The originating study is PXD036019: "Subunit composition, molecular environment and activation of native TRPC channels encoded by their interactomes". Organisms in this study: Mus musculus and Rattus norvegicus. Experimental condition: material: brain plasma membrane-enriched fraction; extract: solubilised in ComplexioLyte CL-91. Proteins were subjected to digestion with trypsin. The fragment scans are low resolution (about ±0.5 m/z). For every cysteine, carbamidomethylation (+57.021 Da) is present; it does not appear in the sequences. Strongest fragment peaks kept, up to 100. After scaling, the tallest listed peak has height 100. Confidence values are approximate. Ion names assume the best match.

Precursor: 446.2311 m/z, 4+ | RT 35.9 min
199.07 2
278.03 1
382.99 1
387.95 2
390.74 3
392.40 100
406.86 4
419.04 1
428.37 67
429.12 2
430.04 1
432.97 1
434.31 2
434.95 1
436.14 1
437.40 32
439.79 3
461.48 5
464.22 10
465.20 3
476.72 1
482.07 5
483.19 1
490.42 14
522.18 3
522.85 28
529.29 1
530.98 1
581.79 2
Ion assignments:
ion	m/z
y10^3	390.74
y7^2	406.86
b8^2 or y11^3	428.37
y12^3	461.48
y8^2	464.22
y13^3	490.42
y14^3	522.85
Likeliest peptide: ESPSVLNKDPDAEKPR
Probability correct: 90%
Chemical formula: C75H124N22O28; Calculated mass: 1780.8955 Da; Matched intensity: 44%; Backbone bonds with an ion: 6 of 15; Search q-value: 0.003; Precursor neutral mass: 1780.895 Da